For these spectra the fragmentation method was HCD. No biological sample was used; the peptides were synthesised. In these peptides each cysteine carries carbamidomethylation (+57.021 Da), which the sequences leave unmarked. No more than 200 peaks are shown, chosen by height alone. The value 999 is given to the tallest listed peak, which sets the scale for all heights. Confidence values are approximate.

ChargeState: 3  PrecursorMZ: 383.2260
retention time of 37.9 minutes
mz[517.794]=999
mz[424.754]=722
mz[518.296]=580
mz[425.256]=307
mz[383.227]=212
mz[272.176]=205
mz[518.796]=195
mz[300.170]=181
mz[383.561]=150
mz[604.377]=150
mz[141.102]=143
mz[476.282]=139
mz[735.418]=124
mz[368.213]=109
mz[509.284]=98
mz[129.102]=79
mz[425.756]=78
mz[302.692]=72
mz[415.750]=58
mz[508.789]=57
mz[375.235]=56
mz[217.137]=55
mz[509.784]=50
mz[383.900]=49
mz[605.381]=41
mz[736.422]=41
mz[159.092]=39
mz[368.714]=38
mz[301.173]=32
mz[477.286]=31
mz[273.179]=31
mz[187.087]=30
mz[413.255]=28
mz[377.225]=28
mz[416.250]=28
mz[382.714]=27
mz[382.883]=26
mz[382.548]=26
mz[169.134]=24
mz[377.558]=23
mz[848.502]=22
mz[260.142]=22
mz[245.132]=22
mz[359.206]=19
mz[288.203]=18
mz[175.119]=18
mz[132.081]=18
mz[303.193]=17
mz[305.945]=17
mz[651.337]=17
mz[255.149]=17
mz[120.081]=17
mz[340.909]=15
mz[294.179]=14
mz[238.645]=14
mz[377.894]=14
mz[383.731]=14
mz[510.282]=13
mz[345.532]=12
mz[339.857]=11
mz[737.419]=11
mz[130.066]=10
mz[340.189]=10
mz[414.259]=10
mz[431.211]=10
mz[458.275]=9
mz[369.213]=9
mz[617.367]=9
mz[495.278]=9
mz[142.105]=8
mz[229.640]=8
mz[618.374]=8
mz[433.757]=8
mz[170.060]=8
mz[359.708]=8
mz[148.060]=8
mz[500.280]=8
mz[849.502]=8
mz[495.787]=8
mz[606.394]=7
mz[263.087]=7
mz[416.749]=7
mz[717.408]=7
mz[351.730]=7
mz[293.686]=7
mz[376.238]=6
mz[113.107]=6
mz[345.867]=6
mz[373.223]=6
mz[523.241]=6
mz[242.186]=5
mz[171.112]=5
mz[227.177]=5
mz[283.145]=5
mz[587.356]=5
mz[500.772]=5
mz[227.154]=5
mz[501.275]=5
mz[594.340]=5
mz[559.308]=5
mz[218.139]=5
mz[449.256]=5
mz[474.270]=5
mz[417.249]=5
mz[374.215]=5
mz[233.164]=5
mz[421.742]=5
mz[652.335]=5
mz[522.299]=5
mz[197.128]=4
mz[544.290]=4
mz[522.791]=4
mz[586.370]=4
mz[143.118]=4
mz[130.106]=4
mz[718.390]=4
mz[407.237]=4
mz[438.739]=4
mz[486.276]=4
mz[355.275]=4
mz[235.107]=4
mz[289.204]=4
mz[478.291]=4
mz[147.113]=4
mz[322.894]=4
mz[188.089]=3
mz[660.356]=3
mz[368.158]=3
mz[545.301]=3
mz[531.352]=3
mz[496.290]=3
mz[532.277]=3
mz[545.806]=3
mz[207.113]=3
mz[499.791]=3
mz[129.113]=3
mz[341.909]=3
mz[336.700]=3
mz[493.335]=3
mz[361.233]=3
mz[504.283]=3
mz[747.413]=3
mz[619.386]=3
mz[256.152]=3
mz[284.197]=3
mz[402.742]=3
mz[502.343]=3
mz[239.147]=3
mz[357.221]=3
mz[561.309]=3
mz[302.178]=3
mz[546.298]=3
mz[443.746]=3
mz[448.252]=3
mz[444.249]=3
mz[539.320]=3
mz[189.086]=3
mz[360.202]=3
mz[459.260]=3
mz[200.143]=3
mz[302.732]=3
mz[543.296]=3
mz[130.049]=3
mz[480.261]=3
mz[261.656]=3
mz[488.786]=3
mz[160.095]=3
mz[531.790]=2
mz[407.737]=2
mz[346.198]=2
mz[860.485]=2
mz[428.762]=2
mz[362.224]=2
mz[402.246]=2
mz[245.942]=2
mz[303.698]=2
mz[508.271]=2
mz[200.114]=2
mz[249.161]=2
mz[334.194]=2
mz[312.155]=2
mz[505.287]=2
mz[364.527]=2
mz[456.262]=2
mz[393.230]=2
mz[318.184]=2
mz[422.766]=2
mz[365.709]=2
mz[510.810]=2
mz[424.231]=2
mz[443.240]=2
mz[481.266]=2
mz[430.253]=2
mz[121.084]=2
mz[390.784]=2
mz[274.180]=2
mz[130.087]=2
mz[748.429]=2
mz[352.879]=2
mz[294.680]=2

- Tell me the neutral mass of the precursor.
  1146.656 Da, the result of (m/z minus 1.00728) times 3.

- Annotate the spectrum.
  175.119 is y1 +R, 288.203 is y2 +L, 375.235 is y3 +S, 476.282 is y4 +T, 238.645 is y4(2+), 604.377 is y5 +K, 302.692 is y5(2+), 735.418 is y6 +M, 368.213 is y6(2+), 848.502 is y7 +L, 424.754 is y7(2+), 517.794 is y8(2+) +W, 345.532 is y8(3+), 300.170 is b2 +IW, 413.255 is b3 +L, 544.290 is b4 +M, 336.700 is b5(2+) +K, 357.221 is y3-H2O, 458.275 is y4-H2O, 459.260 is y4-NH3, 229.640 is y4-H2O(2+), 586.370 is y5-H2O, 587.356 is y5-NH3, 293.686 is y5-H2O(2+), 294.179 is y5-NH3(2+), 717.408 is y6-H2O, 718.390 is y6-NH3, 359.206 is y6-H2O(2+), 415.750 is y7-H2O(2+), 508.789 is y8-H2O(2+), 509.284 is y8-NH3(2+), 272.176 is a2, 377.225 is precursor-H2O(3+), 383.227 is precursor(3+), 189.086 is internal-TS, 217.137 is internal-LM-CO, 245.132 is internal-LM, 260.142 is internal-MK, 431.211 is internal-WLM, 559.308 is internal-WLMK, 129.113 is imm(R), 159.092 is imm(W), 160.095 is imm(W) iso1, 218.139 is internal-LM-CO iso1, 239.147 is y4(2+) iso1, 273.179 is a2 iso1, 274.180 is a2 iso2, 289.204 is y2 iso1, 294.680 is y5-NH3(2+) iso1, 301.173 is b2 iso1, 302.178 is b2 iso2, 303.193 is y5(2+) iso1, 303.698 is y5(2+) iso2, 345.867 is y8(3+) iso1, 346.198 is y8(3+) iso2, 359.708 is y6-H2O(2+) iso1, 368.714 is y6(2+) iso1, 369.213 is y6(2+) iso2, 376.238 is y3 iso1, 377.558 is precursor-H2O(3+) iso1, 377.894 is precursor-H2O(3+) iso2, 383.561 is precursor(3+) iso1, 414.259 is b3 iso1, 416.250 is y7-H2O(2+) iso1, 416.749 is y7-H2O(2+) iso2, 417.249 is y7-H2O(2+) iso3, 425.256 is y7(2+) iso1, 425.756 is y7(2+) iso2, 477.286 is y4 iso1, 478.291 is y4 iso2, 509.784 is y8-NH3(2+) iso1, 510.282 is y8-NH3(2+) iso2, 518.296 is y8(2+) iso1, 518.796 is y8(2+) iso2, 605.381 is y5 iso1, 736.422 is y6 iso1, 737.419 is y6 iso2, 849.502 is y7 iso1

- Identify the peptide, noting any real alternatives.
  IWLMKTSLR
Reliability: 0.99